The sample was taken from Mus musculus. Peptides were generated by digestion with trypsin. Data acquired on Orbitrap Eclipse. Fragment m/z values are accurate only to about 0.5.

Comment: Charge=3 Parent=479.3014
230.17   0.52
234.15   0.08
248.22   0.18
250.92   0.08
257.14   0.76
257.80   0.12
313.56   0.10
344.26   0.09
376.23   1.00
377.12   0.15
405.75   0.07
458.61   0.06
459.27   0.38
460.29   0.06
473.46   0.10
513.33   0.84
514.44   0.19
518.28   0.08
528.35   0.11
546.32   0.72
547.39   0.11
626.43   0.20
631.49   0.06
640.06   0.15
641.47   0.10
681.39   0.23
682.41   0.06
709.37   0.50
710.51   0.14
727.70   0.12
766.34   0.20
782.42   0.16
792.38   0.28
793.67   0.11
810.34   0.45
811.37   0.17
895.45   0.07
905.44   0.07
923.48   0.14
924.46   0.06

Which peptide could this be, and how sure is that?
* [+229.1629]-SSHLRIHK[+229.1629], 95%

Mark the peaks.
  376.23 y(1)
  513.33 y(2)
  257.14 y(2)²⁺
  810.34 b(5)
  792.38 b(5)-H2O
  626.43 y(3)
  514.44 y(2) isotope
  811.37 b(5) isotope
  782.42 y(4)
  377.12 y(1) isotope
  923.48 b(6)
  473.46 precursor-H2O³⁺
  895.45 y(5)
  405.75 b(5)²⁺
  905.44 b(6)-H2O
  924.46 b(6) isotope

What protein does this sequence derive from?
Novel KRAB box and zinc finger, C2H2 type domain containing protein (Gm14295, A2BG91), residues 367 to 374 (not unique: other genes encoding it, 21).